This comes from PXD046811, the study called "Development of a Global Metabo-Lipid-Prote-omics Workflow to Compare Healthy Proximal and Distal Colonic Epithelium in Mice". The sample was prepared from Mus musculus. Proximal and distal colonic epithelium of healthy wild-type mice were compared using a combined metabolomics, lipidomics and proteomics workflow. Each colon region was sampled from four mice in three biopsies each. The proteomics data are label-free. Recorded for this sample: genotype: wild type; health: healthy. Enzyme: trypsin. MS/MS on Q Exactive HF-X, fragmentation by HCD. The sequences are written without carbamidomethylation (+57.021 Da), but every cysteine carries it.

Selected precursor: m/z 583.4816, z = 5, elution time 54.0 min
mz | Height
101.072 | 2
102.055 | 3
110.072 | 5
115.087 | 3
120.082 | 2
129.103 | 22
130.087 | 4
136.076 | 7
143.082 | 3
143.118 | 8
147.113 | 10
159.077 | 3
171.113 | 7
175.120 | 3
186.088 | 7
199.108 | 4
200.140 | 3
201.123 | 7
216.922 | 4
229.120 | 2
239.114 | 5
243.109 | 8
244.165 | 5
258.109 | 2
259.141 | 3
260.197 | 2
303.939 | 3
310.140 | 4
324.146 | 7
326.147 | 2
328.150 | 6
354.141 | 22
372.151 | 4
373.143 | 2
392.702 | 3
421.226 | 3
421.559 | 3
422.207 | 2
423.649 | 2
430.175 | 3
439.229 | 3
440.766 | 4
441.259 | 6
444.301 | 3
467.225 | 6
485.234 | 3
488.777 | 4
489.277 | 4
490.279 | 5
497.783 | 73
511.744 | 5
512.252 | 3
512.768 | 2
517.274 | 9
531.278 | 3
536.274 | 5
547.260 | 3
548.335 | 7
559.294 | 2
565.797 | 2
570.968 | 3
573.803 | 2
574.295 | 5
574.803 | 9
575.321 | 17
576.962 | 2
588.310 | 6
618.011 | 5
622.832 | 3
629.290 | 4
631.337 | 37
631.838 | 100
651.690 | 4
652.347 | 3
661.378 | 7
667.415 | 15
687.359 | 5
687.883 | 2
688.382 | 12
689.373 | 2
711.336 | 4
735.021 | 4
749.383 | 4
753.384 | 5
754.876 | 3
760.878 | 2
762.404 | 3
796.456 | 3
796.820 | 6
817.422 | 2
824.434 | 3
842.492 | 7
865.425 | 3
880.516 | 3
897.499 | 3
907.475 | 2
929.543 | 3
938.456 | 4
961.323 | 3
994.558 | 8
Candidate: YEHAN[Deamidated]DDDTSLKSDPEGEKIHTGLLK (prob. 65%)
Precursor neutral mass: 2912.372 Da
What each peak is:
y1-H2O: 129.103
y1: 147.113
y10++: 548.335
immonium Y: 136.076
y12++: 661.378
y12+++: 441.259
b14++: 796.820
immonium H: 110.072
y17+++: 618.011
y1-NH3: 130.087
y18+++: 651.690
immonium E: 102.055
y14++: 762.404
b8: 961.323
b3: 430.175
y2: 260.197
b7++: 423.649